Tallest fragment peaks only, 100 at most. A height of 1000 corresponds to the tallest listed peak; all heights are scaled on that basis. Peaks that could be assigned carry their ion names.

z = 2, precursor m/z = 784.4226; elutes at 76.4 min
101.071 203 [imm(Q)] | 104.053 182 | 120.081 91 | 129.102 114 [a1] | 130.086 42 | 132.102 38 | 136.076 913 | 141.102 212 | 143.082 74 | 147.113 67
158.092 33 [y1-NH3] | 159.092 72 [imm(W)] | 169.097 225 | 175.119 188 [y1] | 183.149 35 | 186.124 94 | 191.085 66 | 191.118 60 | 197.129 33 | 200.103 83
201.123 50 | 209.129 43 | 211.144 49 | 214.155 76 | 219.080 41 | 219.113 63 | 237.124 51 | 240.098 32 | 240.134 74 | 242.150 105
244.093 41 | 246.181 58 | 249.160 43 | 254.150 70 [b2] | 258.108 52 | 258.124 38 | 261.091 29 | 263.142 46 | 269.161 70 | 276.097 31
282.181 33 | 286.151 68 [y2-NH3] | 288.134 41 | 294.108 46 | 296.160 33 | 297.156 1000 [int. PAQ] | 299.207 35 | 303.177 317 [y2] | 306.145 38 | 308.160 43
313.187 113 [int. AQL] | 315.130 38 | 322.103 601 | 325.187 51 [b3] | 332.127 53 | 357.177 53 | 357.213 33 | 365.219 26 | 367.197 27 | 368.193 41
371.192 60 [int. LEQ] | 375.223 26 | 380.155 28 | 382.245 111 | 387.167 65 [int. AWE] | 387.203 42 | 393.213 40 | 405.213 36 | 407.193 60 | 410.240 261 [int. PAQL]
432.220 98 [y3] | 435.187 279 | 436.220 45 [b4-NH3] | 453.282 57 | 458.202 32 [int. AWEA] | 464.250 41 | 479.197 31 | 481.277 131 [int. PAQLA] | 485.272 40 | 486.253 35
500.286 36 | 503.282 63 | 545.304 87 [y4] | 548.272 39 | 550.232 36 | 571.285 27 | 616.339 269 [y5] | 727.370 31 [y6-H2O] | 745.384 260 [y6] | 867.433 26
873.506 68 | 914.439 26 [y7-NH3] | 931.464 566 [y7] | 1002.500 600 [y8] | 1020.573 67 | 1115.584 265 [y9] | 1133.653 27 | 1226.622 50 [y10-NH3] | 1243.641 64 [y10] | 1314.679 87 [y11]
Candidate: [Carbamyl]-LPAQLAWEALEQR (confidence 90%)
Chemical formula: C70H110N20O21; Calculated monoisotopic mass: 1566.8154 Da; Precursor error: +9.7 ppm; Bonds covered: 11 of 12; Order not fixed by the main ion series: L1-P2

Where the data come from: Material from Homo sapiens was analysed. Conditions of this sample: clinical group: histologically normal; time: adult; material: monocytes; extract: basic reversed-phase peptide fractionation; method: basic reversed-phase fractionation, LTQ Orbitrap Velos; fraction: 17. Cleavage enzyme: trypsin. Ion dissociation was performed by HCD.